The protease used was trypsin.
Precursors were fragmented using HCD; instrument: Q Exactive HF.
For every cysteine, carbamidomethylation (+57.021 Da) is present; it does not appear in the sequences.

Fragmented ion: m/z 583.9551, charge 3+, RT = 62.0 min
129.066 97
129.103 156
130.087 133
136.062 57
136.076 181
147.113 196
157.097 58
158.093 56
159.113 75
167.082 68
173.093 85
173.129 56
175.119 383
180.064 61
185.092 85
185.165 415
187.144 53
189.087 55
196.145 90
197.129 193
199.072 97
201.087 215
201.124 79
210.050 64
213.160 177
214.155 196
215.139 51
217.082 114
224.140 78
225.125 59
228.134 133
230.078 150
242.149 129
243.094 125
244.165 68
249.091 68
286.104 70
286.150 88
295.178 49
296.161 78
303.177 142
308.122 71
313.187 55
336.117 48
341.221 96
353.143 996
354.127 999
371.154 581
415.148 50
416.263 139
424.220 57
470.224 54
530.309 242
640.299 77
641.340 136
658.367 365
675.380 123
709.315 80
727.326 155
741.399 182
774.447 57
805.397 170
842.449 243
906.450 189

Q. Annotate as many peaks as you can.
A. 175.119 (y1), 303.177 (y2), 416.263 (y3), 530.309 (y4), 658.367 (y5), 805.397 (y6), 906.450 (y7), 242.149 (b2), 313.187 (b3), 158.093 (y1-NH3), 286.150 (y2-NH3), 641.340 (y5-NH3), 741.399 (y6-CH4SO), 842.449 (y7-CH4SO), 224.140 (b2-H2O), 225.125 (b2-NH3), 295.178 (b3-H2O), 296.161 (b3-NH3), 424.220 (b4-H2O), 640.299 (b6-H2O), 727.326 (b7-H2O), 214.155 (a2)

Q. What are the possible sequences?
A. QLAESESVTM(+15.99)QNLQR
Conf.: 99%

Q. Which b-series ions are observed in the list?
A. b2 and b3.

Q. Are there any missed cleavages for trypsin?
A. No.